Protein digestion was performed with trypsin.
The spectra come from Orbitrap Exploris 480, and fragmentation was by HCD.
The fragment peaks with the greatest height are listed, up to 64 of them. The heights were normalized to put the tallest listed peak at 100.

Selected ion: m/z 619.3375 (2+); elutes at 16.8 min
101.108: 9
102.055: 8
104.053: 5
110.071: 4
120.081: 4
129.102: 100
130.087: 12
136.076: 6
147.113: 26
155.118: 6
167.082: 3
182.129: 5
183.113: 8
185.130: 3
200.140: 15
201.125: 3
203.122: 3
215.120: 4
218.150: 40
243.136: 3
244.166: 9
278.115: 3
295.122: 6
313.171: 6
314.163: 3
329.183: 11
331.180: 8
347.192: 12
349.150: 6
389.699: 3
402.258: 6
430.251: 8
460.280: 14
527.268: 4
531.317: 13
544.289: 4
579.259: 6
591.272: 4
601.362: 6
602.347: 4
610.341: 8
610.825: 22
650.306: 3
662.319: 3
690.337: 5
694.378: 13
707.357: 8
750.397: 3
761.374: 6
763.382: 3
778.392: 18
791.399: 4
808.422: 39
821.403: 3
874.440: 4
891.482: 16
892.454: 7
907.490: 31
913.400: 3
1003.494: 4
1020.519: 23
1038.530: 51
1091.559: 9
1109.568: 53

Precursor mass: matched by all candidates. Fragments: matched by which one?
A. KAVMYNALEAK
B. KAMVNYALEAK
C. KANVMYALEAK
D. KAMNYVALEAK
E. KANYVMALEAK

Candidate B.

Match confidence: 99%
Assigned peaks:
* 101.108 = a1
* 102.055 = imm. E
* 104.053 = imm. M
* 129.102 = y1-H2O
* 130.087 = y1-NH3
* 136.076 = imm. Y
* 147.113 = y1
* 182.129 = b2-H2O
* 183.113 = b2-NH3
* 185.130 = internal-AL
* 200.140 = b2
* 201.125 = y2-NH3
* 218.150 = y2
* 243.136 = internal-LE
* 278.115 = internal-NY
* 313.171 = b3-H2O
* 329.183 = y3-H2O
* 331.180 = b3
* 347.192 = y3
* 349.150 = internal-NYA
* 389.699 = b7^2
* 430.251 = b4
* 460.280 = y4
* 527.268 = b5-NH3
* 531.317 = y5
* 544.289 = b5
* 610.825 = prec-NH3^2
* 694.378 = y6
* 707.357 = b6
* 750.397 = a7
* 778.392 = b7
* 791.399 = y7-NH3
* 808.422 = y7
* 891.482 = b8
* 907.490 = y8
* 1003.494 = b9-NH3
* 1020.519 = b9
* 1038.530 = y9
* 1091.559 = b10
* 1109.568 = y10